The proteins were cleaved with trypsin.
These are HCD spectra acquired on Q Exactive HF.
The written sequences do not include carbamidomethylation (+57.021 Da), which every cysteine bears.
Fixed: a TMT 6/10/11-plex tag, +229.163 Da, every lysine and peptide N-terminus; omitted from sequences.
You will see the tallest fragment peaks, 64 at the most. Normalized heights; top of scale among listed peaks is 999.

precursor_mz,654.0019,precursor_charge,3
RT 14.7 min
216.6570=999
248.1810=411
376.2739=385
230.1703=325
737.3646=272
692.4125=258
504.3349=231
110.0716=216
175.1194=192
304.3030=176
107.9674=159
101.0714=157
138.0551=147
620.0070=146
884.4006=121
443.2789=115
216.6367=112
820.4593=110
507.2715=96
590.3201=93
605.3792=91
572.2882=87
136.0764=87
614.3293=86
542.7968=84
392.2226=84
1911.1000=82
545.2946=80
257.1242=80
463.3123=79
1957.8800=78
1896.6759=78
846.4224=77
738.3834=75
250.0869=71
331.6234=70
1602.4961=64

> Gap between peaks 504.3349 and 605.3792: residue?
The difference is 101.0443, which corresponds to threonine (T), residue mass 101.0477.

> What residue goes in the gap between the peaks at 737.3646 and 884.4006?
A gap of 147.0360 fits methionine (M) with oxidation, residue mass 147.0354.

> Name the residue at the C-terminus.
K, lysine.

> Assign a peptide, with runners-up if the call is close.
EYSQM[+15.9949]QQQSTQK [0.99]

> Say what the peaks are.
376.2739 is y1, 230.1703 is tag ion, 737.3646 is b4, 692.4125 is y4, 504.3349 is y2, 101.0714 is Q immonium, 884.4006 is b5, 605.3792 is y3, 136.0764 is Y immonium

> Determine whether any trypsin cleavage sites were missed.
No missed sites.